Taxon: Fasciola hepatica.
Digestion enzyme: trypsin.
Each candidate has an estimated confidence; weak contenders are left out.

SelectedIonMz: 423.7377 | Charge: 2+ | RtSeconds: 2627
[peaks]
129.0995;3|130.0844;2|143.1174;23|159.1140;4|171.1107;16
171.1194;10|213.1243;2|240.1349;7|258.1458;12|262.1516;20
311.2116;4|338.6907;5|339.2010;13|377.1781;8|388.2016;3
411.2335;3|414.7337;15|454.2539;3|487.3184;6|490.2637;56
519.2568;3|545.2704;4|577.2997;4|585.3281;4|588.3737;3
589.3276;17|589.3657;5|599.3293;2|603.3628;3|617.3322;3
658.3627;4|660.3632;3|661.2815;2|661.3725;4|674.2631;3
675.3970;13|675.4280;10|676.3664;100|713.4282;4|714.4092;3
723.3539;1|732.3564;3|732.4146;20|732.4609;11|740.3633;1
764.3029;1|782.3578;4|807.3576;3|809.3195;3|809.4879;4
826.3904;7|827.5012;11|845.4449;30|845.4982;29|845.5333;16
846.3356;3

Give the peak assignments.
a2	143.1174
b2	171.1107
b3-H2O	240.1349
b3	258.1458
y2	262.1516
y6++	338.6907
b4-H2O	339.2010
y3	377.1781
parent-H2O++	414.7337
y4	490.2637
b6	585.3281
y5	589.3276
y6-H2O	658.3627
y6	676.3664

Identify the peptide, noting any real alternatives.
GISVIDSR
Match probability: 99%

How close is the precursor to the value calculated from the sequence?
Compared with the calculated m/z (423.7376), the error amounts to +0.2 ppm.